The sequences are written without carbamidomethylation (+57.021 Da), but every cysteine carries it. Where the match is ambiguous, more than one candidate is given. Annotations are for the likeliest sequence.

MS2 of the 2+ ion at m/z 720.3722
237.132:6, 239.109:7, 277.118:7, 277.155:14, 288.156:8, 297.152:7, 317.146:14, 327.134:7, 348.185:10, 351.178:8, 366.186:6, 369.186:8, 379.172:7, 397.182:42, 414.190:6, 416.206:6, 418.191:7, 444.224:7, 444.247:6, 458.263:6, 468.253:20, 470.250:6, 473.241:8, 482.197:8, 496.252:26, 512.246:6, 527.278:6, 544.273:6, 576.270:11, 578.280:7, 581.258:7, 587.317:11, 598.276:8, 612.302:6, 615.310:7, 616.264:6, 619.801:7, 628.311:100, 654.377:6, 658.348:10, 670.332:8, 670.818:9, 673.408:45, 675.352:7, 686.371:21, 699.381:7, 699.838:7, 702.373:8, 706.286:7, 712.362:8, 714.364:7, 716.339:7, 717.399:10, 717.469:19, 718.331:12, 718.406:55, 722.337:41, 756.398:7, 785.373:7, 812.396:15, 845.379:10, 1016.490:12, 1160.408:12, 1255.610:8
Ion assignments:
576.270  y5
675.352  y6
812.396  y7
1016.490  y9
544.273  y10++
1255.610  y12
628.311  y12++
619.801  y12-NH3++
444.224  internal PAAGF
Match: AIPAAGFHVTEGNR, high
Molecular formula: C63H98N20O19 | Precursor mass error: -1.3 ppm | Explained intensity: 21% | Backbone bonds with an ion: 6 of 13 | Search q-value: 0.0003

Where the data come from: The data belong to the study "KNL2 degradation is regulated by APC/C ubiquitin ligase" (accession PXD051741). The sample analysed here came from Arabidopsis thaliana. Sample conditions: extract: IgG bead affinity purification, in-gel tryptic digest. The sample was digested using trypsin. Instrument | maXis.